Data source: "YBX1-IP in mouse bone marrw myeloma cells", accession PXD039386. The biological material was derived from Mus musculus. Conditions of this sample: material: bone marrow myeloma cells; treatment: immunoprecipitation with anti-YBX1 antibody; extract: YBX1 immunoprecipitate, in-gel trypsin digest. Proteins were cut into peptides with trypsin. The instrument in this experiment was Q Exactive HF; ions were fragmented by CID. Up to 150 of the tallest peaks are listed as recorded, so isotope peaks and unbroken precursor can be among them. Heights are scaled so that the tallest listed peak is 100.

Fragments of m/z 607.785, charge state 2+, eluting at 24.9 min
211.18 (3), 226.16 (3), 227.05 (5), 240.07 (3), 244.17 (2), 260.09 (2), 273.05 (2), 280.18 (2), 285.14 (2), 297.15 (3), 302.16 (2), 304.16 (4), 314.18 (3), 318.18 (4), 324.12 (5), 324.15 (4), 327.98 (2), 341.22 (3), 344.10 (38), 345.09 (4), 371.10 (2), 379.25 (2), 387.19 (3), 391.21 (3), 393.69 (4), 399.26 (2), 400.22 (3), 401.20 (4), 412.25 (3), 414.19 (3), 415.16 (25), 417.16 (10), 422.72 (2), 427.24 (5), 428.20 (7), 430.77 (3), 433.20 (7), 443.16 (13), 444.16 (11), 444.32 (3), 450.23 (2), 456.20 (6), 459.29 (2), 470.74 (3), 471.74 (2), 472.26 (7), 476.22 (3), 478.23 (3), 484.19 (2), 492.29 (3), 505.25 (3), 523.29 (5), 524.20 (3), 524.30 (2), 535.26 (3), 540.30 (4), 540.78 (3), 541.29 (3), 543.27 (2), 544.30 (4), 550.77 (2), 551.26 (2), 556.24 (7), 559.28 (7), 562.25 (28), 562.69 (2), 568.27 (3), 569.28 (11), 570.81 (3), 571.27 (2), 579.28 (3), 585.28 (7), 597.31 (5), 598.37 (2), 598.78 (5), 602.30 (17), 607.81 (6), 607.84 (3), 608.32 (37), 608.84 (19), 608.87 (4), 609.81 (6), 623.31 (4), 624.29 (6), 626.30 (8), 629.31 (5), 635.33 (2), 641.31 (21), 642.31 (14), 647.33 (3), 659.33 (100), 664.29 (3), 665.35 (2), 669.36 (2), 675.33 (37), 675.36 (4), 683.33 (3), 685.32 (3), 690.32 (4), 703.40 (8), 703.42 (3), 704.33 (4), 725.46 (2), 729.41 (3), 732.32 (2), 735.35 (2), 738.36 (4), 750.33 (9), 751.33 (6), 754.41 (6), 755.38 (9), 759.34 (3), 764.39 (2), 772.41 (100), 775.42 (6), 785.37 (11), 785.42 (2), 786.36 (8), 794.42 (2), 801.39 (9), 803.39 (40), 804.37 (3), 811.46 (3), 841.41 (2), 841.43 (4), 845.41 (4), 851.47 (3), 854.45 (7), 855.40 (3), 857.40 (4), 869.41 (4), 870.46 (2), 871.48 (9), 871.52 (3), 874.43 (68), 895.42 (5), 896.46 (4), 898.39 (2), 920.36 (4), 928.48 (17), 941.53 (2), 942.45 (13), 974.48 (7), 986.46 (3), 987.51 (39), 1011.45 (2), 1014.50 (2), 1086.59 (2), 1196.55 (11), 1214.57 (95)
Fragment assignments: y3 (318.18), y5 (602.30), y6 (659.33), y7 (772.41), y8 (871.48), b2 (273.05), b3 (344.10), b4 (443.16), b5 (556.24), b7 (750.33), b9 (1011.45), y5-NH3 (585.28), y7-NH3 (755.38), y8-NH3 (854.45), b7-H2O (732.32), a4 (415.16), parent-H2O^2+ (598.78), parent (1214.57), int AVIG (341.22), int GHFN (456.20), b7 isotope (751.33)
Peptide call: C[Pyro-carbamidomethyl]EAVIGHFNGK
How sure: favoured, 70%
Precursor neutral mass: 1213.555 Da